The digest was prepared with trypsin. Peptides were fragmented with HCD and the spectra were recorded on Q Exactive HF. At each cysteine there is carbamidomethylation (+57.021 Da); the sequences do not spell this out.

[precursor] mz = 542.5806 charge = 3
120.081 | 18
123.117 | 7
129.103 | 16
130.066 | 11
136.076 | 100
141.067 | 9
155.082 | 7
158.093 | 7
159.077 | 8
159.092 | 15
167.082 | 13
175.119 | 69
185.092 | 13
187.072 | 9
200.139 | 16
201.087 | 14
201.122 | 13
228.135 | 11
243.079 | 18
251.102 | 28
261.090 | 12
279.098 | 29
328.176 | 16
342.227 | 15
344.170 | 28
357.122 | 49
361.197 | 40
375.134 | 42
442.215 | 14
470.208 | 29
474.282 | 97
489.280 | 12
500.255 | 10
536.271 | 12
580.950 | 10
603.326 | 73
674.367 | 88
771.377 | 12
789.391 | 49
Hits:
1. EMNIADYDAELWR	near certain
Modifications: none | Chemical formula: C71H104N18O24S | Calculated monoisotopic mass: 1624.7192 Da | Intensity explained: 81% | Backbone bonds with an ion: 8 of 12 | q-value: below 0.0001
Peak identities:
| m/z | ion |
|---|---|
| 136.08 | imm(Y) |
| 158.09 | y1-17 |
| 159.08 | int. AD-28 |
| 159.09 | imm(W) |
| 175.12 | y1 |
| 187.07 | int. AD |
| 200.14 | int. NI-28 |
| 201.09 | int. AE |
| 228.14 | int. NI |
| 243.08 | b2-18 |
| 251.10 | int. DY-28 |
| 261.09 | b2 |
| 279.10 | int. DY |
| 344.17 | y2-17 |
| 357.12 | b3-18 |
| 361.20 | y2 |
| 375.13 | b3 |
| 470.21 | b4-18 |
| 474.28 | y3 |
| 603.33 | y4 |
| 674.37 | y5 |
| 771.38 | y6-18 |
| 789.39 | y6 |